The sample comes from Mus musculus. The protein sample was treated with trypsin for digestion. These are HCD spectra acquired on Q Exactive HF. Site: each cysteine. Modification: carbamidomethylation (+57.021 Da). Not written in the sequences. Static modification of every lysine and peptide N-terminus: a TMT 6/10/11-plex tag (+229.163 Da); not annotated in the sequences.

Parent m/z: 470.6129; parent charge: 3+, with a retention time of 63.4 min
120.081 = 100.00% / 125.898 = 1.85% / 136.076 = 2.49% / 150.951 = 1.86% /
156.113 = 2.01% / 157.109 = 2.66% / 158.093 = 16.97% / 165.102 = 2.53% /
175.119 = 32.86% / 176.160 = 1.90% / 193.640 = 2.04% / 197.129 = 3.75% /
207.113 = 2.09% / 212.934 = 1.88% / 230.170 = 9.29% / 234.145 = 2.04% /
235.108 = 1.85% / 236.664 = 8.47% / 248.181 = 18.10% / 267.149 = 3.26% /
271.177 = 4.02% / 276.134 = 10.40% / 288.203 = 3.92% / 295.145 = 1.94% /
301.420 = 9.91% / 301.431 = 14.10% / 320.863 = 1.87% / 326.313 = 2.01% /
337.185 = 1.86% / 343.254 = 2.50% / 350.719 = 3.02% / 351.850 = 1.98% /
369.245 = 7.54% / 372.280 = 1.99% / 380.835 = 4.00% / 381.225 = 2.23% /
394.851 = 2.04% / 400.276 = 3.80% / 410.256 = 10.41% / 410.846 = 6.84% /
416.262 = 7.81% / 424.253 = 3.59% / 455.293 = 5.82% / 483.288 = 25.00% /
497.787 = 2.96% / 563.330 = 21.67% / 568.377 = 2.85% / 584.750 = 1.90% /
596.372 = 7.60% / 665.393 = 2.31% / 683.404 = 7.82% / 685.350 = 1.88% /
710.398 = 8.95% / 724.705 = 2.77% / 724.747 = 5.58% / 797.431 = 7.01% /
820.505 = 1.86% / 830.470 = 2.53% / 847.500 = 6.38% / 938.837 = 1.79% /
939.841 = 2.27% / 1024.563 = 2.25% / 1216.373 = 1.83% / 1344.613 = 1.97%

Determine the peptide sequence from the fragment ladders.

The precursor's neutral mass is 1408.817 Da, given m/z 470.6129 and charge 3+.

y series from the C-terminal end, starting value H2O + H+ (19.018):
y1 175.119: +156.101 = R
y2 288.203: +113.084 = L/I
y3 416.262: +128.059 = Q
y4 563.330: +147.068 = F
y5 710.398: +147.068 = F
y6 797.431: +87.033 = S
y8 1024.563: +227.132 = a gap that fits A + R, or L/I + N, or Q + V (order open)
The gap from the last y ion to the whole peptide (MH+) is 385.26, which corresponds to R with the terminal +229.16

That gives R<227.132>SFFQLR; these steps do not settle the rest. L = Leu or Ile.

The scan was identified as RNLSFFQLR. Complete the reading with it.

227.132 Da is NL, whose residues add up to 227.127.
Peptide mass: 1408.814 Da (calculated).

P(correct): 0.99
Annotation: 120.081 F immonium, 157.109 y1-H2O, 158.093 y1-NH3, 175.119 y1, 193.640 b1++, 207.113 internal-SF-CO, 230.170 tag ion, 235.108 internal-SF, 267.149 internal-FF-CO, 271.177 y2-NH3, 276.134 internal-FQ, 288.203 y2, 295.145 internal-FF, 350.719 b4++, 416.262 y3, 424.253 b5++, 483.288 b2-NH3, 497.787 b6++, 563.330 y4, 596.372 b3-NH3, 683.404 b4-NH3, 710.398 y5, 797.431 y6, 830.470 b5-NH3, 847.500 b5, 1024.563 y8